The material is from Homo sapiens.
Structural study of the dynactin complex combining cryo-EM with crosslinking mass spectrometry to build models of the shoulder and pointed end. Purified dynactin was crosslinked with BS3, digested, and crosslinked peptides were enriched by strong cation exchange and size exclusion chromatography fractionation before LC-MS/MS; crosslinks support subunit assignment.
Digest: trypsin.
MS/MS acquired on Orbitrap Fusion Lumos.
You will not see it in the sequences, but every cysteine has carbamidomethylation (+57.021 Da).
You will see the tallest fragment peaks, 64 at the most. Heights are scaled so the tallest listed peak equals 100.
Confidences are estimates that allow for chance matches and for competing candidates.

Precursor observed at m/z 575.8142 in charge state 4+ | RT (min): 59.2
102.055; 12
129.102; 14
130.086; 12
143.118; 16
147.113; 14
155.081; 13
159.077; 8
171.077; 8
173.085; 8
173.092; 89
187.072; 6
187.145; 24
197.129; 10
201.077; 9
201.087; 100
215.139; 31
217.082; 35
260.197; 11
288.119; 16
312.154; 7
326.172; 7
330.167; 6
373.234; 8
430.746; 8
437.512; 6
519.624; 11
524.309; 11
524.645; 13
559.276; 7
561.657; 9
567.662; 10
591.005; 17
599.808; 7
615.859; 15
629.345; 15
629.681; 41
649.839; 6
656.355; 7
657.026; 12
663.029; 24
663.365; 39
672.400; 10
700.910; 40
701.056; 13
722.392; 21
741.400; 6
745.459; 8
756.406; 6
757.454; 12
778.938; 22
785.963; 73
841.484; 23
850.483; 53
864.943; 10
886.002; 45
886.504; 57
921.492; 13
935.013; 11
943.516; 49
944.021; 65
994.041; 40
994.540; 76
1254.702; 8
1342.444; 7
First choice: AEITDAEGLGLKLEDRETVIK - 0.99
Modified residues: none
Precursor error: +0.3 ppm
Matched intensity: 79%
From protein: Dynactin subunit 1 (DCTN1, Q14203)
Position in protein: 933-953
Neutral mass: 2299.228 Da
Peaks accounted for: 102.055 (Imm-E) | 129.102 (y1-H2O) | 130.086 (y1-NH3) | 147.113 (y1) | 159.077 (internal DA-CO) | 173.092 (a2) | 187.072 (internal DA) | 187.145 (internal IT-CO) | 197.129 (internal IT-H2O) | 201.087 (b2) | 215.139 (internal IT) | 217.082 (internal TD) | 260.197 (y2) | 288.119 (internal TDA) | 312.154 (internal ITD-H2O) | 330.167 (internal ITD) | 373.234 (y6++) | 430.746 (y7++) | 524.309 (y14+++) | 524.645 (y14+++ iso1) | 591.005 (y16+++) | 615.859 (y10++) | 629.345 (y17+++) | 663.029 (y18+++) | 663.365 (y18+++ iso1) | 672.400 (y11++) | 700.910 (y12++) | 745.459 (y6) | 757.454 (y13++) | 785.963 (y14++) | 841.484 (y15-H2O++) | 850.483 (y15++) | 886.002 (y16++) | 886.504 (y16++ iso1) | 943.516 (y17++) | 944.021 (y17++ iso1) | 994.041 (y18++) | 994.540 (y18++ iso1)